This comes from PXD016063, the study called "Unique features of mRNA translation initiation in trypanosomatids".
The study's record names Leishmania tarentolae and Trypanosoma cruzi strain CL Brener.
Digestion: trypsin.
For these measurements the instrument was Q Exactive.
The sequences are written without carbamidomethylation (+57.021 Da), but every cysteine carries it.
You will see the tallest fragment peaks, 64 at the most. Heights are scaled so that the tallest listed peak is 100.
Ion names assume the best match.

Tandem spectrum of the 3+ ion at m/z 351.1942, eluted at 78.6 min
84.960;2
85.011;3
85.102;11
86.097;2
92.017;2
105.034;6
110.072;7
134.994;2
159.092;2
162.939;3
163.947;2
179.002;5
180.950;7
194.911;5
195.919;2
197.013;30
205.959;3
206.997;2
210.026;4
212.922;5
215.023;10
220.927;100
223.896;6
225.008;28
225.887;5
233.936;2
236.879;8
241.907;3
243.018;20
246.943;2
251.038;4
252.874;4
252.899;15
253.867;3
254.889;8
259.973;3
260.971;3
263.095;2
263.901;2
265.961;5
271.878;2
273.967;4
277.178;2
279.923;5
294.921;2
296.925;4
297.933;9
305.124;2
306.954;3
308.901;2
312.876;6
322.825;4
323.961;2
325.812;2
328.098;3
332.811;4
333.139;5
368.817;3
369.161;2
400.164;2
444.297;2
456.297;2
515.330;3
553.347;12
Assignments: y5 (553.347); Imm-H (110.072); Imm-L/I (86.097); y5++ (277.178); y4 (456.297)
Likeliest peptide: VDFHPPALR - 90%
Modifications: none
Chemical formula: C49H74N14O12
Precursor mass error: -0.3 ppm
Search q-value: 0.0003
Observed mass: 1050.561 Da